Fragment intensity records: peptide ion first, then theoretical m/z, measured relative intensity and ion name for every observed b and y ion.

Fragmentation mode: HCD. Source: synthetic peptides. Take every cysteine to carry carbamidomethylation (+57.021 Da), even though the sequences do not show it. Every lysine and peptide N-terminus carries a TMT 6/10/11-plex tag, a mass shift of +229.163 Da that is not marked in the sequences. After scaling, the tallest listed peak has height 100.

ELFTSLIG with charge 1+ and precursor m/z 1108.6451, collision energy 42
359.213 100 b1
472.297 47 b2
619.365 26 b3
720.413 13 b4
807.445 7 b5

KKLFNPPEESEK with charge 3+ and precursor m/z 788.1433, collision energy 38
376.276 32 y1
472.847 17 b2^2
474.248 15 y6^2
505.318 10 y2
522.774 40 y7^2
529.389 25 b3^2
587.428 14 b1
592.350 27 y3
602.923 24 b4^2
659.944 100 b5^2
708.471 18 b6^2
721.393 20 y4
821.518 6 b8^2
850.436 11 y5
886.040 6 b9^2
929.556 2 b10^2
944.686 7 b2
947.488 36 y6
994.077 3 b11^2
1044.541 58 y7
1057.770 5 b3
1158.584 8 y8
1204.839 5 b4
1305.652 3 y9
1318.881 23 b5
1418.736 2 y10

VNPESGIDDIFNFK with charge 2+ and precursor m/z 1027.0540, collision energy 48
329.239 100 b1
376.276 43 y1
443.282 85 b2
523.344 26 y2
540.334 7 b3
637.387 16 y3
669.377 17 b4
756.409 7 b5
784.456 8 y4
813.430 12 b6
897.540 3 y5
1012.567 2 y6
1041.541 2 b8
1156.568 10 b9

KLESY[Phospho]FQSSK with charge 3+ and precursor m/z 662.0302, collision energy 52
294.218 63 b1^2
350.760 25 b2^2
376.276 65 y1
415.281 100 b3^2
458.797 47 b4^2
463.308 54 y2
550.340 58 y3
580.312 4 b5^2
587.428 45 b1
678.398 14 y4
700.512 9 b2
825.467 8 y5
829.555 14 b3
916.587 7 b4
1159.616 2 b5

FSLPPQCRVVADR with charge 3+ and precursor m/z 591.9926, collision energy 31
175.119 68 y1
290.146 1 y2
358.214 1 y6^2
361.183 2 y3
377.239 7 b1
438.229 2 y7^2
460.251 3 y4
464.271 9 b2
550.785 2 y9^2
577.355 43 b3
599.311 13 y10^2
608.329 7 b8^2
655.854 4 y11^2
657.863 3 b9^2
674.407 2 b4
699.370 17 y12^2
707.397 9 b10^2
715.421 2 y6
742.916 8 b11^2
800.429 100 b12^2
899.519 3 b6

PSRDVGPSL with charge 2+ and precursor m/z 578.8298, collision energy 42
132.102 7 y1
219.134 14 y2
316.187 34 y3
343.195 100 b4^2
373.208 12 y4
392.729 6 b5^2
414.255 9 b2
421.240 17 b6^2
469.766 17 b7^2
472.277 1 y5
513.282 18 b8^2
685.383 15 b4
743.405 3 y7
784.451 3 b5
830.437 5 y8
841.473 11 b6

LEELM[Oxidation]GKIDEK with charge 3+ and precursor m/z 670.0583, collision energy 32
343.254 34 b1
376.276 28 y1
472.297 28 b2
505.318 100 y2
545.847 9 y5^2
574.358 38 y6^2
601.339 78 b3
620.345 28 y3
638.373 25 b7^2
694.915 9 b8^2
704.418 19 y8^2
714.424 22 b4
733.429 22 y4
752.428 56 b9^2
768.939 16 y9^2
816.950 12 b10^2
833.460 22 y10^2
861.459 6 b5
1147.709 3 y6

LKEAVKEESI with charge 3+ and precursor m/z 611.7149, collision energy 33
132.102 20 y1
219.134 12 y2
343.254 12 b1
350.760 22 b2^2
415.281 100 b3^2
450.800 49 b4^2
500.334 44 b5^2
678.963 12 b6^2
743.484 10 b7^2
745.945 27 y9^2
808.005 12 b8^2
834.477 17 y5
851.521 7 b9^2
933.545 15 y6
1004.583 20 y7
1133.625 10 y8

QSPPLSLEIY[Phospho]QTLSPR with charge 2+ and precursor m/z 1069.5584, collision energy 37
175.119 13 y1
272.172 33 y2
358.229 100 b1
359.204 23 y3
445.261 96 b2
472.288 11 y4
542.314 6 b3
573.336 8 y5
701.394 5 y6
752.450 14 b5
798.905 4 y13^2
839.482 11 b6
847.432 21 y14^2
944.424 7 y7
952.567 7 b7
1057.508 16 y8
1081.609 12 b8
1186.550 4 y9
1194.693 9 b9
1299.634 10 y10
1386.667 14 y11
1499.750 8 y12
1596.803 20 y13
1693.856 22 y14
1780.888 9 y15

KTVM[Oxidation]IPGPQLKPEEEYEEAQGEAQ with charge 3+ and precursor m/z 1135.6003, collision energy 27
147.076 22 y1
218.114 32 y2
294.218 2 b1^2
347.156 3 y3
394.276 2 b3^2
404.178 18 y4
467.793 8 b4^2
524.335 30 b5^2
532.236 21 y5
572.862 2 b6^2
587.428 3 b1
601.373 6 b7^2
603.273 16 y6
688.476 1 b2
713.928 9 b9^2
732.316 6 y7
770.470 11 b10^2
787.544 3 b3
861.358 3 y8
934.580 4 b4
949.099 100 b11^2
1024.422 3 y9
1047.664 26 b5
1062.147 7 b13^2
1102.531 2 y17^2
1126.668 7 b14^2
1179.569 16 y19^2
1191.189 11 b15^2
1201.738 3 b7
1236.111 2 y20^2
1272.721 8 b16^2
1337.242 12 b17^2
1401.764 11 b18^2
1437.282 12 b19^2
1501.312 11 b20^2
1508.602 7 y13
1594.344 3 b22^2
1629.862 1 b23^2